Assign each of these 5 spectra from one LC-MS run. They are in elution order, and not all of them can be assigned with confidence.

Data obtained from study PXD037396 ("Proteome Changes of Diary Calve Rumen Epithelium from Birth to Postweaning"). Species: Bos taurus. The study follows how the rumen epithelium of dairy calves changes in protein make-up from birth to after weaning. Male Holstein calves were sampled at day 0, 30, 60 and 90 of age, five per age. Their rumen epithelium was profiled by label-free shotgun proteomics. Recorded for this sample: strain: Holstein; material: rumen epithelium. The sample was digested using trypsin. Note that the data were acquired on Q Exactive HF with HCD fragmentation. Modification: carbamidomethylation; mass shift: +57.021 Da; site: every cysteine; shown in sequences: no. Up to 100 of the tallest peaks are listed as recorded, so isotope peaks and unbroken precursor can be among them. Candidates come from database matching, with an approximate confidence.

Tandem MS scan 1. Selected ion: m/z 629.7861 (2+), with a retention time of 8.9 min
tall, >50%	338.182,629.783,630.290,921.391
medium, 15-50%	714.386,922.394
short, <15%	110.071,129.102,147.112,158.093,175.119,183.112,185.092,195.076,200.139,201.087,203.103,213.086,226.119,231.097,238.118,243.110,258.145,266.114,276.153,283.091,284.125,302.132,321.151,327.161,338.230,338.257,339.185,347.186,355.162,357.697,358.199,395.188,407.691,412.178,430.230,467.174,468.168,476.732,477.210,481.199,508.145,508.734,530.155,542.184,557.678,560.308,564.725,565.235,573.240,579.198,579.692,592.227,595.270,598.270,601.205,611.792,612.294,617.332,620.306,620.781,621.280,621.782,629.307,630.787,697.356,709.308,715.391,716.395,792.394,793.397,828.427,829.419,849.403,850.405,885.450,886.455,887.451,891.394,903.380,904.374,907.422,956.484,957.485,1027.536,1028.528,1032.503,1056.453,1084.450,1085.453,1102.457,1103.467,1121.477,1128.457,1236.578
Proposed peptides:
1) ISEDKNPDYR + a sodium ion in place of a proton (+21.982 Da) (site open), 0.90
Peak assignments: y1-NH3 at 158.093; y1 at 175.119; b2-H2O at 183.112; internal-PD-CO at 185.092; internal-PD at 213.086; y2-NH3 at 321.151; y2 at 338.182; y2 13C at 339.185; b6²⁺ at 355.162; b4 at 467.174; y9-NH3²⁺ at 564.725; y9²⁺ at 573.240; b5 at 595.270; precursor-H2O²⁺ at 620.781; precursor-NH3²⁺ at 621.280; precursor-NH3²⁺ 13C at 621.782; precursor²⁺ at 629.783; precursor²⁺ 13C at 630.290; precursor²⁺ 13C2 at 630.787; b6 at 709.308; y6 at 792.394; y6 13C at 793.397; b8-H2O at 903.380; y7 at 907.422; b8 at 921.391; b8 13C at 922.394; a9 at 1056.453; b9 at 1084.450; b9 13C at 1085.453; y9-NH3 at 1128.457

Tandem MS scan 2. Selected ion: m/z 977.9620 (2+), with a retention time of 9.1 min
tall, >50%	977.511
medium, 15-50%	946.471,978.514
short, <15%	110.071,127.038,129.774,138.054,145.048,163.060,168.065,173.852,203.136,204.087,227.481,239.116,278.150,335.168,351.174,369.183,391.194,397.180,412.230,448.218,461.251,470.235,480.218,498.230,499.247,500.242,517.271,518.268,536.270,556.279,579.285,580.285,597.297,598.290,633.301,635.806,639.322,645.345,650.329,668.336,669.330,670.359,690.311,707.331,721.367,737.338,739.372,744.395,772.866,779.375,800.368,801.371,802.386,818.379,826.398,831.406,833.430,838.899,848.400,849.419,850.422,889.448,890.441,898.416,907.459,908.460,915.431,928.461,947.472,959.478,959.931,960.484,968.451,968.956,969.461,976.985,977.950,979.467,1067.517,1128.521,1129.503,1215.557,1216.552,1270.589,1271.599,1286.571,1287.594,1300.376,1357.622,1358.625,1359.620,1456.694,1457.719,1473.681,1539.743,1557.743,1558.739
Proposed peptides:
1) ASTHTVAASGGGGVNMGSHQK with an M+1 precursor, 0.99
Peak assignments: imm H at 110.071; b4 at 397.180; y3 at 412.230; a5 at 470.235; b5-H2O at 480.218; b5 at 498.230; b12²⁺ at 499.247; y5 at 556.279; b6-H2O at 579.285; b6-H2O 13C at 580.285; b6 at 597.297; b7-H2O at 650.329; b7 at 668.336; b8-H2O at 721.367; b8 at 739.372; y17²⁺ at 779.375; y7 at 801.371; b9 at 826.398; y18-H2O²⁺ at 838.899; y19²⁺ at 898.416; precursor-H2O²⁺ at 968.451; precursor-NH3²⁺ at 968.956; precursor-NH3²⁺ 13C at 969.461; y12 at 1128.521; y13 at 1215.557; y13 13C at 1216.552; y14 at 1286.571; y15 at 1357.622; y15 13C at 1358.625; y15 13C2 at 1359.620; y16 at 1456.694; y17-H2O at 1539.743; y17 at 1557.743; y17 13C at 1558.739

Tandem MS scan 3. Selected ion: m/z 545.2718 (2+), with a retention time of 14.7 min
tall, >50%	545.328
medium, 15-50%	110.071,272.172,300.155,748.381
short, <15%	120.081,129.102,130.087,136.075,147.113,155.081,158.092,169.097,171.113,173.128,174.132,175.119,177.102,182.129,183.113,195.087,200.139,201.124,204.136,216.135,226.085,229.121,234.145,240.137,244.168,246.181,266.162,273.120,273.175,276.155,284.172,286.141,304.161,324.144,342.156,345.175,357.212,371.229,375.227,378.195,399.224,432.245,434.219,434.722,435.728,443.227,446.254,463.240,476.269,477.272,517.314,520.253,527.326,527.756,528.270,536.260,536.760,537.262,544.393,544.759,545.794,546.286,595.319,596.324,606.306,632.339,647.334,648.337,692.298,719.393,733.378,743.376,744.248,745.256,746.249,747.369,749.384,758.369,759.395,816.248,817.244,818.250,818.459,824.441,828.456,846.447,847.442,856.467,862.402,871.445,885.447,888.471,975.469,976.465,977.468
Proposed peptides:
1) QVSHQEFSK, 0.65
2) GFHTTLEER, 0.20
More than one sequence is compatible with the scan.
Peak assignments for the leading candidate: imm H at 110.071; imm F at 120.081; y1-H2O at 129.102; y1-NH3 at 130.087; y1 at 147.113; a2 at 200.139; y2-H2O at 216.135; y2 at 234.145; b4-H2O at 434.219; precursor-H2O²⁺ at 536.260; precursor-NH3²⁺ at 536.760; precursor-NH3²⁺ 13C at 537.262; b6-NH3 at 692.298; y7 at 862.402

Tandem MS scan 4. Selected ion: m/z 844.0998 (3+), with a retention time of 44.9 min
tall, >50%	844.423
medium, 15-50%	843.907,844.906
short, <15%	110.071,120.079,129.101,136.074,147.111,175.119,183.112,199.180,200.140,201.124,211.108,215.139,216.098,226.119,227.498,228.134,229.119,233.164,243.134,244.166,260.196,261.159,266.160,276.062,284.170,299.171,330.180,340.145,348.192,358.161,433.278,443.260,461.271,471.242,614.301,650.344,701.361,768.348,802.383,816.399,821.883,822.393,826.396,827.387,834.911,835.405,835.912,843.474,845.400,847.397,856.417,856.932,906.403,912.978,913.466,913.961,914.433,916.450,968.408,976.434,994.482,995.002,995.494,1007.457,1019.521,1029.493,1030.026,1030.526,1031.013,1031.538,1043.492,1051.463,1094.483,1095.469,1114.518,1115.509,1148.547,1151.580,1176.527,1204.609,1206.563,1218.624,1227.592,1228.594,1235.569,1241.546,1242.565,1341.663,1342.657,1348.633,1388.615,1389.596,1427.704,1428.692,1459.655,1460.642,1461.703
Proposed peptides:
1) EVELAYLEQ(deam)LHGQHEAWLVHK, 0.70
2) EVELAYLEQLHGQ(deam)HEAWLVHK, 0.10
3) EVELAYLEQLHGQHEAWLVHK with an M+1 precursor, 0.10
Peak assignments for the leading candidate: imm H at 110.071; y1-H2O at 129.101; imm Y at 136.074; y1 at 147.111; a2 at 201.124; b2-H2O at 211.108; b2 at 229.119; y2-H2O at 266.160; y2 at 284.170; b3-H2O at 340.145; internal-LAY at 348.192; b3 at 358.161; internal-LAYL at 461.271; b4 at 471.242; b14-NH3²⁺ at 816.399; y14²⁺ at 856.932; y15²⁺ at 913.466; y15²⁺ 13C at 913.961; y16²⁺ at 995.002; y16²⁺ 13C at 995.494; y8 at 1019.521; y17²⁺ at 1030.526; y19²⁺ at 1151.580; y10 at 1204.609; y11 at 1341.663; y11 13C at 1342.657

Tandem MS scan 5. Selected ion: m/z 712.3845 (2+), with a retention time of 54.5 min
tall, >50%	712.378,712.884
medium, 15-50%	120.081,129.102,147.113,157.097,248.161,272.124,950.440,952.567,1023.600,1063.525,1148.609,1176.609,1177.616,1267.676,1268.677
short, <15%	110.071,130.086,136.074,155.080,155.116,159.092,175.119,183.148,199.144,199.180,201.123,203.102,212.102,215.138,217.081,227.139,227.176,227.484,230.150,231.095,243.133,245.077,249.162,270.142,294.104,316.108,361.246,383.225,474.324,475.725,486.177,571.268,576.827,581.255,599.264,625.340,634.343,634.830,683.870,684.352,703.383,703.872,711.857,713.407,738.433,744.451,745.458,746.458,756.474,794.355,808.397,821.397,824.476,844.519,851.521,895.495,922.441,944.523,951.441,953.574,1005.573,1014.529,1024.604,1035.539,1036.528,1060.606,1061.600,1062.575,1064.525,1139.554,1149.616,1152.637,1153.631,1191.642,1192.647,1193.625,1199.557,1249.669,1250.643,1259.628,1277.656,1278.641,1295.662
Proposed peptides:
1) GVDEATIIEILTK and a sodium ion in place of a proton (+21.982 Da), position not fixed by the fragments, 0.90
Peak assignments: a2 at 129.102; y1-NH3 at 130.086; y1 at 147.113; b2 at 157.097; internal-II-CO at 199.180; internal-TI at 215.138; internal-DE-CO at 217.081; internal-II at 227.176; y2-H2O at 230.150; internal-DE at 245.077; y2 at 248.161; y2 13C at 249.162; b3 at 272.124; y3 at 361.246; y4 at 474.324; y10²⁺ at 576.827; y11-H2O²⁺ at 625.340; y11²⁺ at 634.343; y12²⁺ at 683.870; precursor-H2O²⁺ at 703.383; precursor-NH3²⁺ at 703.872; y6 at 738.433; y7 at 851.521; a9 at 922.441; b9 at 950.440; b9 13C at 951.441; y8 at 952.567; y8 13C at 953.574; y9 at 1023.600; y9 13C at 1024.604; b10 at 1063.525; b10 13C at 1064.525; a11 at 1148.609; a11 13C at 1149.616; y10 at 1152.637; y10 13C at 1153.631; b11 at 1176.609; b11 13C at 1177.616; y11-H2O at 1249.669; y11-NH3 at 1250.643; b12-H2O at 1259.628; y11 at 1267.676; y11 13C at 1268.677; b12 at 1277.656